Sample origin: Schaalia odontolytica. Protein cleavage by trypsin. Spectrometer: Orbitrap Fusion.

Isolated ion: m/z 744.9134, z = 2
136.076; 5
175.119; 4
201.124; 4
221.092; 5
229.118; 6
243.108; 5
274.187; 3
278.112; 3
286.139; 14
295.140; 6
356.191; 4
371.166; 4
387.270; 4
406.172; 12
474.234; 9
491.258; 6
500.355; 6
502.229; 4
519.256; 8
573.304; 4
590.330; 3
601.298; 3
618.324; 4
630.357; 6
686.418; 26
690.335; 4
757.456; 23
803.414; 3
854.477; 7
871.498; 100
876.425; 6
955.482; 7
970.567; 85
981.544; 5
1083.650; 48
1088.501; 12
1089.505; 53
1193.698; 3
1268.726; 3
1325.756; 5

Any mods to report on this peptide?
No modification to report.

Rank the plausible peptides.
YGGQLVNAGEILVR
Chance of being right: 0.85
Lower-ranked matches: YGGQLVNAGEIIVR, 0.10
Mass alone cannot separate the I and L versions.

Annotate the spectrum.
136.076: Imm-Y
175.119: y1
221.092: b2
243.108: int(GGQ)
274.187: y2
278.112: b3
356.191: int(GGQL)
387.270: y3
406.172: b4
491.258: a5
500.355: y4
502.229: b5-NH3
519.256: b5
590.330: a6
601.298: b6-NH3
618.324: b6
686.418: y6
757.456: y7
854.477: y8-NH3
871.498: y8
970.567: y9
1083.650: y10
1193.698: y11-H2O
1268.726: y12
1325.756: y13